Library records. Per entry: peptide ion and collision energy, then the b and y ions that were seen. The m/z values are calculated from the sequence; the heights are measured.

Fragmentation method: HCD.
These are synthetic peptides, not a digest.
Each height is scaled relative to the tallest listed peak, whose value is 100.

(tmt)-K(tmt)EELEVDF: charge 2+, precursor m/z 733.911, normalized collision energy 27
[166.086,3] = y1;
[281.113,7] = y2;
[380.182,1] = y3;
[479.802,12] = b4 2+;
[544.324,80] = b5 2+;
[587.428,2] = b1;
[593.858,51] = b6 2+;
[651.371,100] = b7 2+;
[845.513,1] = b3;
[958.597,1] = b4;
[1087.640,3] = b5

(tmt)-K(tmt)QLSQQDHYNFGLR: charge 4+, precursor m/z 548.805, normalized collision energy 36
[175.119,25] = y1;
[288.203,3] = y2;
[294.218,4] = b1 2+;
[345.224,6] = y3;
[358.247,8] = b2 2+;
[414.789,11] = b3 2+;
[453.733,10] = y7 2+;
[458.305,14] = b4 2+;
[475.273,23] = b8 3+;
[492.293,17] = y4;
[511.246,2] = y8 2+;
[522.334,21] = b5 2+;
[529.628,4] = b9 3+;
[567.642,12] = b10 3+;
[586.364,14] = b6 2+;
[606.336,44] = y5;
[616.665,2] = b11 3+;
[635.672,6] = b12 3+;
[643.877,100] = b7 2+;
[673.367,5] = b13 3+;
[682.821,1] = y11 2+;
[712.407,12] = b8 2+;
[769.399,47] = y6;
[906.458,8] = y7;
[1021.485,5] = y8;
[1149.544,2] = y9;
[1286.747,1] = b7

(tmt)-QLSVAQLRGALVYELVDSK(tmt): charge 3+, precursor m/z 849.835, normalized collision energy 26
[358.229,18] = b1;
[376.276,9] = y1;
[463.308,91] = y2;
[471.313,9] = b2;
[563.351,9] = b8 2+;
[578.335,27] = y3;
[677.403,18] = y4;
[683.922,9] = b11 2+;
[733.456,18] = b12 2+;
[790.487,18] = y5;
[814.988,9] = b13 2+;
[879.509,45] = b14 2+;
[919.530,9] = y6;
[936.051,27] = b15 2+;
[985.585,18] = b16 2+;
[1039.096,18] = y17 2+;
[1043.099,100] = b17 2+;
[1082.593,18] = y7;
[1095.638,36] = y18 2+

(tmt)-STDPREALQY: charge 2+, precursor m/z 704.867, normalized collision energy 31
[317.202,1] = b1;
[418.250,1] = b2;
[533.277,86] = b3;
[550.301,2] = b8 2+;
[614.330,2] = b9 2+;
[876.457,100] = y7

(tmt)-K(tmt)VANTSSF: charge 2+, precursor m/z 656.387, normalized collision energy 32
[166.086,8] = y1;
[253.118,13] = y2;
[340.150,3] = y3;
[436.292,37] = b4 2+;
[441.198,2] = y4;
[486.816,57] = b5 2+;
[530.332,100] = b6 2+;
[573.848,79] = b7 2+;
[587.428,15] = b1;
[686.497,9] = b2;
[757.534,11] = b3;
[871.577,16] = b4;
[972.624,8] = b5;
[1059.656,9] = b6;
[1146.688,3] = b7

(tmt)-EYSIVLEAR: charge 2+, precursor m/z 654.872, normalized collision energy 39
[175.119,50] = y1;
[246.156,100] = y2;
[359.213,32] = b1;
[375.199,4] = y3;
[488.283,4] = y4;
[522.276,14] = b2;
[587.351,6] = y5;
[609.308,36] = b3;
[700.435,4] = y6;
[722.392,48] = b4;
[787.467,8] = y7;
[821.461,44] = b5;
[934.545,14] = b6;
[950.531,16] = y8;
[1063.587,10] = b7;
[1134.624,4] = b8

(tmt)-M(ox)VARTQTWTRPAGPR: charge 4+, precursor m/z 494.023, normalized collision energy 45
[175.119,53] = y1;
[249.145,9] = y5 2+;
[272.172,11] = y2;
[327.196,2] = y6 2+;
[329.193,17] = y3;
[377.206,10] = b1;
[377.720,8] = y7 2+;
[400.230,24] = y4;
[470.759,13] = y8 2+;
[476.274,10] = b2;
[497.283,100] = y5;
[499.939,5] = y13 3+;
[517.287,3] = b7 2+;
[521.283,18] = y9 2+;
[532.962,10] = y14 3+;
[547.311,5] = b3;
[585.312,38] = y10 2+;
[635.836,16] = y11 2+;
[754.432,3] = y7

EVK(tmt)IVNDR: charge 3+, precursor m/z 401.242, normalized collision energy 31
[175.119,57] = y1;
[229.118,5] = b2;
[252.132,1] = y4 2+;
[290.146,7] = y2;
[293.692,2] = b3 2+;
[404.189,74] = y3;
[487.303,100] = y6 2+;
[503.257,89] = y4;
[536.837,6] = y7 2+;
[586.376,39] = b3;
[616.341,32] = y5;
[699.460,5] = b4

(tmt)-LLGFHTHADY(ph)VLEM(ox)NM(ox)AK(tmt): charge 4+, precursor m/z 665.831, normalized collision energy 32
[297.678,6] = y3 2+;
[343.254,4] = b1;
[354.699,13] = y4 2+;
[376.276,74] = y1;
[399.247,2] = b5 2+;
[428.217,12] = y5 2+;
[447.313,96] = y2;
[449.771,5] = b6 2+;
[456.338,3] = b2;
[488.901,12] = b10 3+;
[518.300,6] = b7 2+;
[521.923,4] = b11 3+;
[553.819,8] = b8 2+;
[594.348,17] = y3;
[602.632,3] = b13 3+;
[611.333,20] = b9 2+;
[651.644,5] = b14 3+;
[660.428,6] = b4;
[708.391,18] = y4;
[732.847,68] = b10 2+;
[738.670,3] = b16 3+;
[782.382,100] = b11 2+;
[797.487,4] = b5;
[838.924,51] = b12 2+;
[855.427,4] = y5;
[898.535,6] = b6;
[903.445,44] = b13 2+;
[976.963,5] = b14 2+;
[1033.984,4] = b15 2+;
[1035.594,3] = b7

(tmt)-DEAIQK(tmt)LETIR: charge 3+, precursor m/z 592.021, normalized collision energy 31
[175.119,100] = y1;
[693.406,100] = b8 2+;
[743.930,50] = b9 2+;
[800.472,50] = b10 2+

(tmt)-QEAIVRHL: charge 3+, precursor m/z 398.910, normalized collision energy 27
[132.102,15] = y1;
[262.669,11] = y4 2+;
[269.161,7] = y2;
[319.211,11] = y5 2+;
[354.729,8] = y6 2+;
[358.229,35] = b1;
[425.262,25] = y3;
[463.785,35] = b6 2+;
[487.271,84] = b2;
[524.330,100] = y4;
[532.314,47] = b7 2+;
[558.308,75] = b3;
[637.414,42] = y5;
[671.393,13] = b4;
[708.452,8] = y6;
[770.461,1] = b5;
[926.562,2] = b6